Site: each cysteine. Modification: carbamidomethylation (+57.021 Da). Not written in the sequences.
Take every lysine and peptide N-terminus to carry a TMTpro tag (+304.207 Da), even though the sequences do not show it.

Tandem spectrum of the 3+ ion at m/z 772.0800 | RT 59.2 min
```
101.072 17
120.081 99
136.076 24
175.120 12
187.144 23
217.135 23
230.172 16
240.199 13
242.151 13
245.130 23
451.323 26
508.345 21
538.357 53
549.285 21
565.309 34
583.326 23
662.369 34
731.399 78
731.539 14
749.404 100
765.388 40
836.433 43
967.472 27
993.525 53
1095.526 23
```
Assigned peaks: y1 = 175.120 | y4 = 565.309 | y6 = 765.388 | y7 = 836.433 | y8 = 967.472 | y9 = 1095.526 | b2 = 549.285 | b3 = 662.369 | b4 = 749.404 | b6 = 993.525 | b4-H2O = 731.399 | PF-CO internal = 217.135 | IQ internal = 242.151 | PF internal = 245.130 | immonium Q = 101.072 | immonium F = 120.081 | immonium Y = 136.076
Suggested sequence: EDLSPFIIQMAAEYVQR (99%)
Mods: only the fixed ones; Molecular formula: C98[13C]7H165N23[15N]2O31S; Precursor mass error: +7.9 ppm; Cleavages seen: 10 of 16; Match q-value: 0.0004; Protein match: Nidogen-1 (Nid1, P10493); Position in protein: 124-140; Organism: Mus musculus; Stretches of unproven order: E1-D2, P5-F6, A12-E13, Y14-Q16

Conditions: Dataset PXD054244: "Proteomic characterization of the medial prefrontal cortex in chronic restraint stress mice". Sample: Mus musculus. The sample: material: medial prefrontal cortex. Peptides were produced with trypsin as the protease. Instrument for these spectra: Orbitrap Fusion Lumos.